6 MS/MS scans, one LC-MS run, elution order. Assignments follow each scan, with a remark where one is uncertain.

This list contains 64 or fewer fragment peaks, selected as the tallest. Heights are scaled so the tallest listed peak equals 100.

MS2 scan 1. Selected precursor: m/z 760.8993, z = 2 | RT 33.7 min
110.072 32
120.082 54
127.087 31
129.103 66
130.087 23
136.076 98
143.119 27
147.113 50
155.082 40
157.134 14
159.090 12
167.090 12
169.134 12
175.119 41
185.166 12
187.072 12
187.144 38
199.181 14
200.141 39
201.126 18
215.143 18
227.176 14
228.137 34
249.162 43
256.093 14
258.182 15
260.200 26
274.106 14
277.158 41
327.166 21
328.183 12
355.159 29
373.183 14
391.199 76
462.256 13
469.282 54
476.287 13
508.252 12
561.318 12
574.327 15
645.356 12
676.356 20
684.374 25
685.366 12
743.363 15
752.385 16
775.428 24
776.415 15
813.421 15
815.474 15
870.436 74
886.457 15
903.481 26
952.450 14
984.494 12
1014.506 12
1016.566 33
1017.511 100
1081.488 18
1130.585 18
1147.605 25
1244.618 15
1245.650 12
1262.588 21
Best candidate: no confident match

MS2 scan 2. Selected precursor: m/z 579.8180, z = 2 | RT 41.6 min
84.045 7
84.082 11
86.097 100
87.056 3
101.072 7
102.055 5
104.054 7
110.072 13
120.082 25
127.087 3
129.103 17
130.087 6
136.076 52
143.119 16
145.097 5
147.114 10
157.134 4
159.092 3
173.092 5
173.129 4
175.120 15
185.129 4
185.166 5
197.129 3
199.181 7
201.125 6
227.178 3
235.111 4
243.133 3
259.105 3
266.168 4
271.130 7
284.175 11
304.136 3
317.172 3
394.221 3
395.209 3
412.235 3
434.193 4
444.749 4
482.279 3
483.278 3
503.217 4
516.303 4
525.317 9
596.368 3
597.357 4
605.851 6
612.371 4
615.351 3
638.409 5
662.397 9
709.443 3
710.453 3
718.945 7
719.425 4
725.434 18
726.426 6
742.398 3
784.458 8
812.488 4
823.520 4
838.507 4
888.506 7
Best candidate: (fo)-ELYSILQHK, probability 85%
Chemical formula: C53H83N13O16
Calculated monoisotopic mass: 1157.6081 Da
Bond coverage: 7 of 8
Fragment matches: 147.11 -> y1; 284.18 -> y2; 412.24 -> y3; 525.32 -> y4; 638.41 -> y5; 725.43 -> y6; 888.51 -> y7; 444.75 -> y7^2; 271.13 -> b2; 434.19 -> b3; 129.10 -> y1-18; 130.09 -> y1-17; 394.22 -> y3-18; 395.21 -> y3-17; 503.22 -> b4-18; 243.13 -> a2; 173.13 -> internal SI-28; 199.18 -> internal IL-28; 201.13 -> internal SI; 227.18 -> internal IL; 84.05 -> imm. E-18; 84.08 -> imm. K-17; 86.10 -> imm. L/I; 101.07 -> imm. Q; 102.06 -> imm. E; 110.07 -> imm. H; 136.08 -> imm. Y

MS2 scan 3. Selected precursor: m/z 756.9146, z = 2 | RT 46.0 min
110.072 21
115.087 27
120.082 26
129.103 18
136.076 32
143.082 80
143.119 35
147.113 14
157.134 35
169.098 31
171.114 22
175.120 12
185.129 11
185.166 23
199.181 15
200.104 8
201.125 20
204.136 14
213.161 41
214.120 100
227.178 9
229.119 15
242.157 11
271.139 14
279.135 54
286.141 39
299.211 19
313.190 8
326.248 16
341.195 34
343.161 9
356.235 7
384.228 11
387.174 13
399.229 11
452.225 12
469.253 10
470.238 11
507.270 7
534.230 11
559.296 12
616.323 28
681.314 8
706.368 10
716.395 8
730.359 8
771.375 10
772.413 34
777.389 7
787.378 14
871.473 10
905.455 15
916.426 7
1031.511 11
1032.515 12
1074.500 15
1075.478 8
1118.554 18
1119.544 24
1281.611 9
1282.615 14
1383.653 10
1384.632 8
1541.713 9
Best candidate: VIIISAEGPVFSSGH, probability 90%
Chemical formula: C69H109N17O21
Calculated monoisotopic mass: 1511.7984 Da
Bond coverage: 8 of 14
Cleavage: one end was not made by the enzyme
Fragment matches: 387.17 -> y4; 534.23 -> y5; 730.36 -> y7; 787.38 -> y8; 916.43 -> y9; 1074.50 -> y11; 213.16 -> b2; 326.25 -> b3; 185.17 -> a2; 110.07 -> imm. H; 120.08 -> imm. F

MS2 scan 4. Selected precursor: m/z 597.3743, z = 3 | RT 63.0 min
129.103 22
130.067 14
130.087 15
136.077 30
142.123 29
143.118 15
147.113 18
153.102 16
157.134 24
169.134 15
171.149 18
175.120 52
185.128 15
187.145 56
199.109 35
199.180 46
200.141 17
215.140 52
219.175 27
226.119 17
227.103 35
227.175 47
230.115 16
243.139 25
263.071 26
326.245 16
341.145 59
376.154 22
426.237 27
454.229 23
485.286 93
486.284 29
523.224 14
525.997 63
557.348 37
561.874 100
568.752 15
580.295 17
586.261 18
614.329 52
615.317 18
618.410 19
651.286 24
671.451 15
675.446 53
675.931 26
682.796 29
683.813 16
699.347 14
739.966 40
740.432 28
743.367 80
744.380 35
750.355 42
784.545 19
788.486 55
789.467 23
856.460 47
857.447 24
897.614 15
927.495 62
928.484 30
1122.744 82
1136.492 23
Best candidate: ITPENLPQILLQLK(me)R, probability 85%
Chemical formula: C82H144N22O22
Calculated monoisotopic mass: 1789.0826 Da
Bond coverage: 6 of 14
Fragment matches: 175.12 -> y1; 784.55 -> y6; 1122.74 -> y9; 561.87 -> y9^2; 675.45 -> y11^2; 739.97 -> y12^2; 788.49 -> y13^2; 526.00 -> y13^3; 215.14 -> b2; 187.15 -> a2; 341.15 -> internal PEN; 454.23 -> internal PENL

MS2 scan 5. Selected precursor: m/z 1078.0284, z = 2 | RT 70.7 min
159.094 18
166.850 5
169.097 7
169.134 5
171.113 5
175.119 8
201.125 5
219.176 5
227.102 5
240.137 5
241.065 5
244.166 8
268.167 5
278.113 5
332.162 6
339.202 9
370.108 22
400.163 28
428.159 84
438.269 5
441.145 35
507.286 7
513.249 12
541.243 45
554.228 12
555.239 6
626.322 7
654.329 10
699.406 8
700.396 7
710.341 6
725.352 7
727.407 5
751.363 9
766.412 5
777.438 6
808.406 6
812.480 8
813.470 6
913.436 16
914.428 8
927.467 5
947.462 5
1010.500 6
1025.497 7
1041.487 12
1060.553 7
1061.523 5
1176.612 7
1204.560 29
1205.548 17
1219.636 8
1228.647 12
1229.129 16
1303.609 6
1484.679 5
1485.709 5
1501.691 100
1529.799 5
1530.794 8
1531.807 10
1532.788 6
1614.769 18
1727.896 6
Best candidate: SN(-nh3)GWILPTVYQGMYNATTR, probability 70%
Fragment matches: 175.12 -> y1; 725.35 -> y6; 913.44 -> y8; 1041.49 -> y9; 1204.56 -> y10; 1303.61 -> y11; 1501.69 -> y13; 1614.77 -> y14; 1727.90 -> y15; 428.16 -> b4; 541.24 -> b5; 654.33 -> b6; 751.36 -> b7; 1484.68 -> y13-17; 1025.50 -> y18-18^2; 400.16 -> a4; 513.25 -> a5; 201.13 -> internal TV; 278.11 -> internal YN; 159.09 -> imm. W

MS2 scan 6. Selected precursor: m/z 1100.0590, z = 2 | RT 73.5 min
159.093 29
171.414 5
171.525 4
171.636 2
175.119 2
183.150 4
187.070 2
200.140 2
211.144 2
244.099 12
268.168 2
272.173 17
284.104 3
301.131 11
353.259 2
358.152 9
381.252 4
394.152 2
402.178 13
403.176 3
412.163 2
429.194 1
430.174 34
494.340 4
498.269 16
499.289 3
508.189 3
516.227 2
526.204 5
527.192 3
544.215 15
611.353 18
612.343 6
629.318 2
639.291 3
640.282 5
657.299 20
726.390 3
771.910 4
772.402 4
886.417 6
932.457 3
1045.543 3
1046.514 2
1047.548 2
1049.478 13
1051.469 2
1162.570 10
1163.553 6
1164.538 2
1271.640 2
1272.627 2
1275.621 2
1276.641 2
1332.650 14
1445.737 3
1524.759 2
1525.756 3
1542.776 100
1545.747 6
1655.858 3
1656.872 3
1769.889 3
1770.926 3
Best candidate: (fo)-SAGWNIPIGLLYC(cam)DLPEPR, probability 85%
Chemical formula: C100H151N25O29S
Calculated monoisotopic mass: 2198.0830 Da
Bond coverage: 15 of 18
Fragment matches: 175.12 -> y1; 272.17 -> y2; 498.27 -> y4; 611.35 -> y5; 726.39 -> y6; 886.42 -> y7; 1049.48 -> y8; 1162.57 -> y9; 1275.62 -> y10; 1332.65 -> y11; 1445.74 -> y12; 1542.78 -> y13; 771.91 -> y13^2; 1655.86 -> y14; 187.07 -> b2; 430.17 -> b4; 544.22 -> b5; 657.30 -> b6; 629.32 -> y10-18^2; 1524.76 -> y13-18; 1525.76 -> y13-17; 412.16 -> b4-18; 526.20 -> b5-18; 527.19 -> b5-17; 639.29 -> b6-18; 640.28 -> b6-17; 402.18 -> a4; 183.15 -> internal IP-28; 211.14 -> internal IP; 268.17 -> internal PIG; 301.13 -> internal WN; 358.15 -> internal GWN; 381.25 -> internal IPIG; 159.09 -> imm. W; 1656.87 -> y14 isotope

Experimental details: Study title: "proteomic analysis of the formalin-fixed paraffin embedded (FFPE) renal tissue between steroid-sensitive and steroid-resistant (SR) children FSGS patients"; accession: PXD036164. Organism(s): Homo sapiens. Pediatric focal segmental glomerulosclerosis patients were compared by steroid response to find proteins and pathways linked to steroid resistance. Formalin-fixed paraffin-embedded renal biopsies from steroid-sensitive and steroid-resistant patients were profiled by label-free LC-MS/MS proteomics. Sample conditions: material: kidney biopsy, formalin-fixed paraffin-embedded; clinical group: focal segmental glomerulosclerosis (children). The enzyme used for digestion was trypsin. Which instrument and fragmentation? Q Exactive HF and HCD.